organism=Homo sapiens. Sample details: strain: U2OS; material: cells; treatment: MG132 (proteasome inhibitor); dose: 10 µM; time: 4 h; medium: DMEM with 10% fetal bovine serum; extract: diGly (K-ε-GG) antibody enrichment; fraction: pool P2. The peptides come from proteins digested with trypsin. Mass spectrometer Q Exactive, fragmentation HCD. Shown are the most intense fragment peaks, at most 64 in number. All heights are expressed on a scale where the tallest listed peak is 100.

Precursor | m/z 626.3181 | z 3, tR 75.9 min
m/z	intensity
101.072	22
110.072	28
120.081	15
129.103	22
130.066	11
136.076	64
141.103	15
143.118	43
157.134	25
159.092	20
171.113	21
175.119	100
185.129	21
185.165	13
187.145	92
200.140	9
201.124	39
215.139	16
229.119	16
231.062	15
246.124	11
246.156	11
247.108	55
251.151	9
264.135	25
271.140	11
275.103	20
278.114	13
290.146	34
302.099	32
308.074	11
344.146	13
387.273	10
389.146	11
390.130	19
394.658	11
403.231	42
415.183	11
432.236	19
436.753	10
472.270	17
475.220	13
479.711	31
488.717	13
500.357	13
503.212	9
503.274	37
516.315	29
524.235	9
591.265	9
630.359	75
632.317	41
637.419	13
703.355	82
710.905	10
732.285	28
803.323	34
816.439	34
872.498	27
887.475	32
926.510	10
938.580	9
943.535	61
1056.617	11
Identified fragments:
ion	m/z
y1 +R	175.12
y2 +D	290.15
y3 +I	403.23
y4 +L	516.32
y5 +N	630.36
y6 +K(+114.04)	872.50
y6^2+	436.75
y7 +A	943.54
y7^2+	472.27
y8 +I	1056.62
y7-17	926.51
b2-17	275.10
b3-18	389.15
b3-17	390.13
b4-17	503.21
b6-18	732.29
b7-18	803.32
a1	101.07
a2	264.14
int DDA	302.10
int DID	344.15
int IDDA	415.18
immonium Y	136.08
Sequences that fit: {"QYDIDDAIAK(+114.04)NLIDR": "99%"}
Mods: a diglycine remnant of ubiquitin on K10
Theoretical neutral mass: 1875.9327 Da
Precursor error: -0.1 ppm
Share of listed intensity explained: 43%
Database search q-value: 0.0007
Neutral mass: 1875.932 Da
Residues whose order the peaks leave open: Q1-A7